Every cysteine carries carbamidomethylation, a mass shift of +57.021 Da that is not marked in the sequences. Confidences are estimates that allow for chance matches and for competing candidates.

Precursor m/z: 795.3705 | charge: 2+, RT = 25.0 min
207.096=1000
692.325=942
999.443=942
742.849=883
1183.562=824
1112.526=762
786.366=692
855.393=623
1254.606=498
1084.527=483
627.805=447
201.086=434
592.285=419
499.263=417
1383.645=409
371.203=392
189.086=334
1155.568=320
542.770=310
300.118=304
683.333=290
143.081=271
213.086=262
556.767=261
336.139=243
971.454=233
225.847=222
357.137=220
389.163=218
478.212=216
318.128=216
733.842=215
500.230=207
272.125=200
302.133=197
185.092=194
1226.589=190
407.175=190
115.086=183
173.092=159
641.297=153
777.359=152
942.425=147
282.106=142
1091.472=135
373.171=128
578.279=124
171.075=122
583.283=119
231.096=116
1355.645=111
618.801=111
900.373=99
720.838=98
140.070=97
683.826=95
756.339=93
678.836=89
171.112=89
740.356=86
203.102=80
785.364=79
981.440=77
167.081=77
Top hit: VDRQPSGDSGLAAETS 0.99
Modifications: none | Molecular formula: C63H104N20O28 | Calculated mass: 1588.7329 Da | Mass error: -4.1 ppm | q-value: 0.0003 | Protein: B-cell CLL/lymphoma 7 protein family member A (BCL7A, Q4VC05) | Organism: Homo sapiens | Observed mass: 1588.726 Da | Cleavage: one end was not made by the enzyme | Order not fixed by the main ion series: V1-R3, P5-D8
Peak assignments:
207.096=1000 = y2
692.325=942 = b14²⁺
999.443=942 = b10
742.849=883 = b15²⁺
1183.562=824 = b12
1112.526=762 = b11
786.366=692 = precursor-H2O²⁺
855.393=623 = b8
1254.606=498 = b13
1084.527=483 = a11
627.805=447 = b13²⁺
201.086=434 = int. AE
592.285=419 = b12²⁺
499.263=417 = b4
1383.645=409 = b14
371.203=392 = b3
189.086=334 = y2-H2O
1155.568=320 = a12
542.770=310 = ?
300.118=304 = ?
683.333=290 = ?
143.081=271 = int. AA
213.086=262 = int. ET-H2O
556.767=261 = b11²⁺
336.139=243 = y3
971.454=233 = a10
225.847=222 = ?
357.137=220 = int. PSGD
389.163=218 = y4-H2O
478.212=216 = y5
318.128=216 = y3-H2O
733.842=215 = b15-H2O²⁺
500.230=207 = b10²⁺
272.125=200 = int. AAE
302.133=197 = int. AET
185.092=194 = int. PS
1226.589=190 = ?
407.175=190 = y4
115.086=183 = int. AA-CO
173.092=159 = int. AE-CO
641.297=153 = ?
777.359=152 = ?
942.425=147 = b9
282.106=142 = ?
1091.472=135 = y12
373.171=128 = int. DSGL
578.279=124 = ?
171.075=122 = ?
583.283=119 = b12-H2O²⁺
231.096=116 = int. ET
1355.645=111 = a14
618.801=111 = b13-H2O²⁺
900.373=99 = ?
720.838=98 = ?
140.070=97 = ?
683.826=95 = ?
756.339=93 = ?
678.836=89 = ?
171.112=89 = int. GL
740.356=86 = ?
203.102=80 = int. ET-CO
785.364=79 = ?
981.440=77 = b10-H2O
167.081=77 = int. PS-H2O

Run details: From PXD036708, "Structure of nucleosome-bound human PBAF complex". Sampled organism(s): Homo sapiens. PBAF (expressed in Expi293F cells) mixed 1:1 with acetylated nucleosome plus ADP-BeF3, cross-linked with DSS, acetone precipitated, reduced, alkylated, trypsin digested, C18 desalted; EASY-nLC, Q Exactive DDA, pLink2 analysis. Recorded for this sample: strain: Expi293F; material: purified recombinant PBAF complex bound to acetylated nucleosome; treatment: DSS cross-linking with ADP-BeF3. Proteins were subjected to digestion with trypsin. Fragmentation: HCD; instrument: Q Exactive.